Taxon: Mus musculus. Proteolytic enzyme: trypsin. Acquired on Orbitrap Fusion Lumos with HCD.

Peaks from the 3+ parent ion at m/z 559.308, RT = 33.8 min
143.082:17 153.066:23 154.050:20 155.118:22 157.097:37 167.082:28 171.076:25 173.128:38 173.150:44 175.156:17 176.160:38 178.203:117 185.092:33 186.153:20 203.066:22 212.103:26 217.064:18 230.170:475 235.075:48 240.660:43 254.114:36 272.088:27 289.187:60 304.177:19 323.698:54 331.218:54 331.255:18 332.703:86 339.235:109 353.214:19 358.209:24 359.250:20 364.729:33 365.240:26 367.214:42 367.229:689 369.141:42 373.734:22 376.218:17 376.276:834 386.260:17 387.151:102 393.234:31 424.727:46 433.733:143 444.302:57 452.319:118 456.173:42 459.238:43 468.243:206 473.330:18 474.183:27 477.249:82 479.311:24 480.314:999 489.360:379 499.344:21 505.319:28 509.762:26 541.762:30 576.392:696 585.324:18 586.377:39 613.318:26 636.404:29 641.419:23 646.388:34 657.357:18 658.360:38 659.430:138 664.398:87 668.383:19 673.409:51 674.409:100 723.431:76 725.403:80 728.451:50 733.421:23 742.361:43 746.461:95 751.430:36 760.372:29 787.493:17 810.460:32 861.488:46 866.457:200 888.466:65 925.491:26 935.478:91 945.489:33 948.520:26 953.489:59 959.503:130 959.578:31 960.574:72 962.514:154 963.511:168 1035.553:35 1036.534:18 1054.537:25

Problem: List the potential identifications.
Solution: (tmt)-HLPSSDSM(ox)SLK(tmt)
ID confidence: 99%

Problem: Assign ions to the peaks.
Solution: 480.314 -> b2, 376.276 -> y1, 576.392 -> y3, 367.229 -> b1, 230.170 -> cleaved tag, 489.360 -> y2, 468.243 -> b7-H2O^2, 866.457 -> b6, 433.733 -> b6^2, 659.430 -> y4-CH4SO, 452.319 -> a2, 339.235 -> a1, 387.151 -> int. PSSD, 746.461 -> y5-CH4SO, 935.478 -> b7-H2O, 664.398 -> b4, 332.703 -> b4^2, 477.249 -> b7^2, 723.431 -> y4, 289.187 -> b3^2, 953.489 -> b7, 323.698 -> b4-H2O^2, 235.075 -> int. SM(ox), 424.727 -> b6-H2O^2, 861.488 -> y6-CH4SO, 240.660 -> b2^2, 367.214 -> b5-H2O^2, 157.097 -> int. PS-CO, 751.430 -> b5, 1035.553 -> y8-CH4SO, 646.388 -> b4-H2O, 185.092 -> int. PS, 810.460 -> y5, 541.762 -> b8-H2O^2, 636.404 -> a4, 167.082 -> int. PS-H2O, 474.183 -> int. PSSDS, 948.520 -> y7-CH4SO, 925.491 -> y6, 733.421 -> b5-H2O, 203.066 -> int. SD, 359.250 -> y1-NH3, 353.214 -> y4-H2O^2, 1036.534 -> b8-CH4SO, 217.064 -> int. SM(ox)-H2O, 376.218 -> b5^2

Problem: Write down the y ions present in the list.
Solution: y1, y2, y3, y4, y5 and y6.

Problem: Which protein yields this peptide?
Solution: Signal recognition particle subunit SRP72 (Srp72, F8VQC1), residues 505 to 515.

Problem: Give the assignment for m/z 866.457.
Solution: The peak at m/z 866.457 is assigned to b6, which represents the first 6 residues (HLPSSD), charge 1+.

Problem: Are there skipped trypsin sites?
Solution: None present.